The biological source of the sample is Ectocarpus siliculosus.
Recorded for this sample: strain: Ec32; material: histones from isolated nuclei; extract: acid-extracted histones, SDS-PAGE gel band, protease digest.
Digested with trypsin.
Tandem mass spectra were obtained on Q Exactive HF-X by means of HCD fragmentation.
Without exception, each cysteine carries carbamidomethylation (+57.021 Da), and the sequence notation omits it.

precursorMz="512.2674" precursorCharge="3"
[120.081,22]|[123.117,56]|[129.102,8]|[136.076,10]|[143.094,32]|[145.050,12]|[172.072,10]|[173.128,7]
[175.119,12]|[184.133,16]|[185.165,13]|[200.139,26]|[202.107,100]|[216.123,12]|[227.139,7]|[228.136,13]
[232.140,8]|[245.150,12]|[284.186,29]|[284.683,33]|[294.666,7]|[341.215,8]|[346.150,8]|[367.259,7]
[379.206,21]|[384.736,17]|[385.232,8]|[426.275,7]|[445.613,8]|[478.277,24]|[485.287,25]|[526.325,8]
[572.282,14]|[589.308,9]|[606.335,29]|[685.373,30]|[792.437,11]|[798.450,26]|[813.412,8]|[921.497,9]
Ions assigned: 175.119 y(1), 232.140 y(2), 379.206 y(3), 478.277 y(4), 606.335 y(5), 792.437 y(7), 172.072 b(2), 589.308 y(5)-NH3, 120.081 immonium F
Best candidate: GNETVLESVQVFGR
Probability correct: 99%
Could also be: none
PTMs: none
Formula: C66H107N19O23
Mass error: +1.1 ppm
Share of listed intensity explained: 20%
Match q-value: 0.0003
Source protein: 40S ribosomal protein S16 (Esi_0188_0002, D7FPA4)
Species: Ectocarpus siliculosus
Observed mass: 1533.780 Da